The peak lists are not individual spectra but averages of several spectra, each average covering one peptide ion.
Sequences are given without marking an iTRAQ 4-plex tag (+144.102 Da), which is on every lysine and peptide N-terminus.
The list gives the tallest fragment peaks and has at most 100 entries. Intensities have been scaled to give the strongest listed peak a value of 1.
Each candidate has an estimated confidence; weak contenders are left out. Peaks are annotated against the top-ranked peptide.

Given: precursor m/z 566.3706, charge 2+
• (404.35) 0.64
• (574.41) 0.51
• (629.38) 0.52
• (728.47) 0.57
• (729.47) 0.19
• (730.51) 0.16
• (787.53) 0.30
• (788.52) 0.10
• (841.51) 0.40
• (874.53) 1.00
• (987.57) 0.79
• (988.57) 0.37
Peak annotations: 404.35 is y2 | 574.41 is y4 | 629.38 is b6 | 728.47 is b7 | 729.47 is b7+i | 730.51 is y6 | 787.53 is y7 | 788.52 is y7+i | 841.51 is b8 | 874.53 is y8
Candidates, best first: {"LSGGVAVIK": 0.50, "LSGGVAVLK": 0.50}
Mass alone cannot separate the I and L versions.

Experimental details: Organism: Arabidopsis thaliana. Tandem mass spectra were obtained by CID. Fragments were measured at unit resolution, so match them within 0.5 m/z.